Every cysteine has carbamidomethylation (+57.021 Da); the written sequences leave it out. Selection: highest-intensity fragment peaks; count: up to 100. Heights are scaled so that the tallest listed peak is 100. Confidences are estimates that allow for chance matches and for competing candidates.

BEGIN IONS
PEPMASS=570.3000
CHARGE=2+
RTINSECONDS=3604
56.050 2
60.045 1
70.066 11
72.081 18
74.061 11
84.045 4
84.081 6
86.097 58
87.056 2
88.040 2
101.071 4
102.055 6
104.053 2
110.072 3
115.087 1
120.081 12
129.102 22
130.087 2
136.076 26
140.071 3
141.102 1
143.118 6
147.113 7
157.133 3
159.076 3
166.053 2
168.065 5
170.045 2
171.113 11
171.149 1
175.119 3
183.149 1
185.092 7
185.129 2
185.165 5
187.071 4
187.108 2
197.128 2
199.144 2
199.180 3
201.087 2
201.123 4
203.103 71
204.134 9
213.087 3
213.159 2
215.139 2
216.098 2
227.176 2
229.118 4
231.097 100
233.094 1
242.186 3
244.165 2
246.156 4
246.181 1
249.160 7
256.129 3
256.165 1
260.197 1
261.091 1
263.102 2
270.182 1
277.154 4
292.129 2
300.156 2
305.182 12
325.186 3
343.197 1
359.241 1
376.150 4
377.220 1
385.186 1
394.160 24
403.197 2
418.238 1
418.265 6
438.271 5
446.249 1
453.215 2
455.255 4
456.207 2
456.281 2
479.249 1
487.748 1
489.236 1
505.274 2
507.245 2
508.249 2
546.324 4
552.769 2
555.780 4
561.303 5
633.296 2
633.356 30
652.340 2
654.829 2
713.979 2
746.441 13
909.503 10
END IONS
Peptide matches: {"TEYLSQITGK": "99%"}
Mods: none | Elemental formula: C50H82N12O18 | Share of listed intensity explained: 71% | Bonds covered: 8 of 9 | Source protein: Catalase (CNAG_00575, J9VH55) | Location: 507-516 | Taxon: Cryptococcus neoformans | Measured neutral mass: 1138.585 Da
Matched peaks: b2 (231.097); a2 (203.103); immonium L/I (86.097); y6 (633.356); immonium Y (136.076); b3 (394.160); y1-H2O (129.102); y7 (746.441); y3 (305.182); a1 (74.061); y8 (909.503); y2 (204.134); int. YL-CO (249.160); y1 (147.113); immonium E (102.055); y4 (418.265); immonium K-NH3 (84.081); immonium E-H2O (84.045); int. YL (277.154); immonium Q (101.071); y5 (546.324); int. LS (201.123); y8^2 (455.255); b3-H2O (376.150); b2-H2O (213.087); int. TG (159.076); int. QIT-H2O (325.186); y1-NH3 (130.087); int. IT (215.139); int. SQ (216.098); int. IT-H2O (197.128); b4 (507.245); y2-NH3 (187.108); a4 (479.249); y8-H2O^2 (446.249); b4-H2O (489.236); immonium S (60.045); int. QIT (343.197)

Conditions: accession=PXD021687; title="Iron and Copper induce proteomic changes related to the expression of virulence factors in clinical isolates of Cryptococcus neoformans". The sample was sourced from Cryptococcus neoformans VNI. Experimental condition: strain: clinical isolate 2807 (VNI); material: cytoplasmic protein extract of yeast cells; medium: minimal medium. Cleaved with trypsin. These spectra were measured on Q Exactive HF.